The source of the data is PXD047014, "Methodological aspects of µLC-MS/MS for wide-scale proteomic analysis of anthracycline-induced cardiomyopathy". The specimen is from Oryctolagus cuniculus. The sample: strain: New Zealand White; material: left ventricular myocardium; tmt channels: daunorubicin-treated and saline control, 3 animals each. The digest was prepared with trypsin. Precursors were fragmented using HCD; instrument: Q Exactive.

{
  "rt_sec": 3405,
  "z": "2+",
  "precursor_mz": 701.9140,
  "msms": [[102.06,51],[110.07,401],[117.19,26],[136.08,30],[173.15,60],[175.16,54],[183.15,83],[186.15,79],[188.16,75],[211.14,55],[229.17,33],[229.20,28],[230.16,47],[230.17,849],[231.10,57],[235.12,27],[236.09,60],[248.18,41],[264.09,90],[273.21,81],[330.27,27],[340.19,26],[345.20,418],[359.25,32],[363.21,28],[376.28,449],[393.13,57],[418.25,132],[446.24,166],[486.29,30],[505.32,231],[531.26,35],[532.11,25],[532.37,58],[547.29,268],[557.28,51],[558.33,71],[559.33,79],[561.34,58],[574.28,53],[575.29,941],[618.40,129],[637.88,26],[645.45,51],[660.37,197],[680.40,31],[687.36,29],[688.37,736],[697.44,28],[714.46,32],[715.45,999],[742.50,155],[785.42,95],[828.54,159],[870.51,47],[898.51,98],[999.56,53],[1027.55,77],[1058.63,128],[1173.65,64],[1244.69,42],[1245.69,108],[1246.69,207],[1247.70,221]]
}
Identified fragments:
102.06: imm(E)
183.15: LP-CO internal
211.14: LP internal
230.17: tag ion
231.10: TE internal
340.19: ELP internal
345.20: b1
359.25: y1-NH3
376.28: y1
418.25: a2
446.24: b2
505.32: y2
547.29: a3
557.28: b3-H2O
575.29: b3
618.40: y3
660.37: a4
688.37: b4
697.44: y4-H2O
715.45: y4
785.42: b5
828.54: y5
870.51: a6
898.51: b6
999.56: a7
1027.55: b7
1058.63: y7
Proposed sequence: [+229.1629]-DTELPLEK[+229.1629]
Confidence: very high
Mods: a TMT 6/10/11-plex tag on the N-terminus and a TMT 6/10/11-plex tag on K8
Chemical formula: C57[13C]8H109N11[15N]2O20
Calculated mass: 1401.8121 Da
Mass error: +1.0 ppm
Share of listed intensity explained: 71%
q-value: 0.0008
Source protein: Microtubule-associated protein (MAP4, A0A5F9CXY5)
Protein positions: 590-597
Species: Oryctolagus cuniculus
Residues the ladder does not order: none